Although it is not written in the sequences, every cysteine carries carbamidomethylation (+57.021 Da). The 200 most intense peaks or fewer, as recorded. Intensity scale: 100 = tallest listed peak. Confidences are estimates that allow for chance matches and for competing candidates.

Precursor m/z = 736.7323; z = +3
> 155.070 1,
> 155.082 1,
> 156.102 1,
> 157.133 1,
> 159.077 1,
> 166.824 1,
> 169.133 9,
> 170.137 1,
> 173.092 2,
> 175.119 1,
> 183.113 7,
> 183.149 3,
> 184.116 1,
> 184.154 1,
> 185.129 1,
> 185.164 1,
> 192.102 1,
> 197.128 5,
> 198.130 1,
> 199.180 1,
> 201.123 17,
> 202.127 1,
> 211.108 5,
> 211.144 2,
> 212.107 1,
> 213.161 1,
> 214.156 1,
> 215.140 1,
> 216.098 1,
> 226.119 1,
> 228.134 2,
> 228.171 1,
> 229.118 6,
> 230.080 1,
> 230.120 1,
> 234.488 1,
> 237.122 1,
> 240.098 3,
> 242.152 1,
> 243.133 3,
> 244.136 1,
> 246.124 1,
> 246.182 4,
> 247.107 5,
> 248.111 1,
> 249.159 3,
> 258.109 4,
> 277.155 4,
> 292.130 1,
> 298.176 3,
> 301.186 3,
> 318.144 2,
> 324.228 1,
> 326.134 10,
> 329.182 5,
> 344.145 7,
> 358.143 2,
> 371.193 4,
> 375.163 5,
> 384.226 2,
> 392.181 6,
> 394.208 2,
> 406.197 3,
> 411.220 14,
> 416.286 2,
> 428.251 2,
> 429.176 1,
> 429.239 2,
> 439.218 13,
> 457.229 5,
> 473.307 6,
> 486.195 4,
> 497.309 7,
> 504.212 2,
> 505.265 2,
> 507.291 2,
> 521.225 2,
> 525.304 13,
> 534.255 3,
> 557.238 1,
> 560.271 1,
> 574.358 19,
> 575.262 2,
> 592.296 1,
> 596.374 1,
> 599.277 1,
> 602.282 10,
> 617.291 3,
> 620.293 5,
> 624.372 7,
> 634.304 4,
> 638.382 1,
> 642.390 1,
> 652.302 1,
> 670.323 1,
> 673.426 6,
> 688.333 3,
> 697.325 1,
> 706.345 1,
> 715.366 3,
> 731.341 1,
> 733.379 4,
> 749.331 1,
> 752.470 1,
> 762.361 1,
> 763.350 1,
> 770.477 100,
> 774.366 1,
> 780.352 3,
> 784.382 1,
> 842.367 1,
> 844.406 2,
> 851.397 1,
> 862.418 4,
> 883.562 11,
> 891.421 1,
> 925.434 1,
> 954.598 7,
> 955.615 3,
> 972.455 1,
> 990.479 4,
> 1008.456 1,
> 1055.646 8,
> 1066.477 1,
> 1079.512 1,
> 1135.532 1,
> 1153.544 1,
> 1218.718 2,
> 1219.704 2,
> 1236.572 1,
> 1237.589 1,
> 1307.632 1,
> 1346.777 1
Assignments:
ion	m/z
y2 +VK	246.182
y4 +GI	416.286
y5 +G	473.307
y6 +T	574.358
y7 +V	673.426
y8 +P	770.477
y9 +L	883.562
y10 +A	954.598
y11 +T	1055.646
y12 +Y	1218.718
y13 +Q	1346.777
b2 +EV	229.118
b3 +D	344.145
b4 +L	457.229
b5 +Y	620.293
b6 +L	733.379
b7 +E	862.418
b8 +Q	990.479
b9 +Y	1153.544
y2-H2O	228.171
y8-H2O	752.470
b2-H2O	211.108
b3-H2O	326.134
b4-H2O	439.218
b5-H2O	602.282
b6-H2O	715.366
b7-H2O	844.406
b9-H2O	1135.532
b10-H2O	1236.572
a2	201.123
a5	592.296
int. TA-H2O	155.082
int. AL-CO	157.133
int. TG	159.077
int. PV-CO	169.133
int. TA	173.092
int. LP-CO	183.149
int. AL	185.129
int. IV-CO	185.164
int. PV	197.128
int. LP	211.144
int. IV	213.161
int. LE-CO	215.140
int. TGG	216.098
int. GGI	228.134
int. EQ-H2O	240.098
int. LE	243.133
int. LY-CO	249.159
int. EQ	258.109
int. LY	277.155
int. QY	292.130
int. PVT	298.176
int. TGGI	329.182
int. LEQ	371.193
int. DLY	392.181
int. YLE	406.197
int. DLYL	505.265
int. PVTGGI	525.304
int. YLEQ	534.255
int. PV-CO isotope	170.137
int. LP-CO isotope	184.154
int. PV isotope	198.130
a2 isotope	202.127
b2 isotope	230.120
int. LE isotope	244.136
Shortlist:
1. EVDLYLEQYTALPVTGGIVK: 0.99
Mods: none; Theoretical neutral mass: 2207.1726 Da; Error: +1.1 ppm; Intensity explained: 75%; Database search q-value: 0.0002; Measured neutral mass: 2207.175 Da; Residues whose order the peaks leave open: E1-V2, G17-I18, V19-K20

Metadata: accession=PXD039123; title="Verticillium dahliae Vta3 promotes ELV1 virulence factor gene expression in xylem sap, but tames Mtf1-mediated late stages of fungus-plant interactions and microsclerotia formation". Organism of origin: Verticillium dahliae JR2. The enzyme used for digestion was trypsin. What were the spectra measured on? Q Exactive HF. Peaks come from MaxQuant's processed lists, in which most multiply charged fragments are given as 1+.